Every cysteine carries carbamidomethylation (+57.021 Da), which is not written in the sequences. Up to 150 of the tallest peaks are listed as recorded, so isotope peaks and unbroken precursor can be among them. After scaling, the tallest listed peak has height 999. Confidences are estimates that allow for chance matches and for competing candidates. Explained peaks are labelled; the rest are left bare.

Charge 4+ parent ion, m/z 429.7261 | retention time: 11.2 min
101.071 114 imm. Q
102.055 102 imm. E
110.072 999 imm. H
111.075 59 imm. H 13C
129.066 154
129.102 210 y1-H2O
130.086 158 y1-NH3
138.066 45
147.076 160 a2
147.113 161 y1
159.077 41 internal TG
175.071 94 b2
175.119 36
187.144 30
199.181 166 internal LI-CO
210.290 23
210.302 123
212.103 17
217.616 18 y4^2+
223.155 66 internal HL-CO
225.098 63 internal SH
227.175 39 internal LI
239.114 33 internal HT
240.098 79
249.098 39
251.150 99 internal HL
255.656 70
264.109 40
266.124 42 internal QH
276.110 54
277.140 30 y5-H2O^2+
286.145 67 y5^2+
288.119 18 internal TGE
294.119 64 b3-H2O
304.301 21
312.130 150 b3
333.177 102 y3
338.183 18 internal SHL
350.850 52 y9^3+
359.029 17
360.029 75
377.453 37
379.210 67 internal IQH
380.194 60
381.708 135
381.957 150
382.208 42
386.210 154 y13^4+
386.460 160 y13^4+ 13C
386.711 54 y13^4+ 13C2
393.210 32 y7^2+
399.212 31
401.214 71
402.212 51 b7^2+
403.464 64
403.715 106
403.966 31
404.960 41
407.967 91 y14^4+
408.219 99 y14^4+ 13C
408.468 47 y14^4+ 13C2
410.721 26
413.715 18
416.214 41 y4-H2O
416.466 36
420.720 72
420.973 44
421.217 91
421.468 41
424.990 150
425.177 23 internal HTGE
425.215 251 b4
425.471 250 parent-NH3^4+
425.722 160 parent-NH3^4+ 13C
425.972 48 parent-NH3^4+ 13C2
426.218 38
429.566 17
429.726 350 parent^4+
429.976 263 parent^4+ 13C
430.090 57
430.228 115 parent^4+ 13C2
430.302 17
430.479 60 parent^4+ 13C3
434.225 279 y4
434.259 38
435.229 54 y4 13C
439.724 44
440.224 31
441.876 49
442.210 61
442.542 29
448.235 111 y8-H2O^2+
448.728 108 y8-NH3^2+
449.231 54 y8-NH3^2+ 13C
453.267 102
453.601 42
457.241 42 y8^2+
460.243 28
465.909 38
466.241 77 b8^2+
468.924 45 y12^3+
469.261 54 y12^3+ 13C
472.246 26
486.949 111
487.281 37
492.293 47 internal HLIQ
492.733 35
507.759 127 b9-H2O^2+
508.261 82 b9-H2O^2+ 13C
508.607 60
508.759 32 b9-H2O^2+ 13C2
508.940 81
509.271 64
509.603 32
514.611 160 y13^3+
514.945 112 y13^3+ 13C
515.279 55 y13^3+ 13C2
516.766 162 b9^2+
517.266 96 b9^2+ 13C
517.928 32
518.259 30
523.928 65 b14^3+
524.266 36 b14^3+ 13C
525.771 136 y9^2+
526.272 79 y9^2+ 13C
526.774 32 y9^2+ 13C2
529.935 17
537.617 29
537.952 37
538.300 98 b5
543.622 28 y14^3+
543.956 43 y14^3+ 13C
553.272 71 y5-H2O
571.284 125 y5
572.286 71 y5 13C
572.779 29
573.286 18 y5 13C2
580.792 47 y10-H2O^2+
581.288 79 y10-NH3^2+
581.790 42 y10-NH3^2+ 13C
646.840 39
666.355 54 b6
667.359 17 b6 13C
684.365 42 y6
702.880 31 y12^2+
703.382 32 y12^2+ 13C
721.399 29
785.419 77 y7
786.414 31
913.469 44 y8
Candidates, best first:
- SSHLIQHQTIHTGEK, firm
Elemental formula: C73H118N24O24
Order taken from the database: G13-E14

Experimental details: Source organism: Homo sapiens. Recorded for this sample: strain: U2OS; material: cells; method: Q Exactive HF. The enzyme used for digestion was trypsin. Tandem mass spectra were obtained by HCD.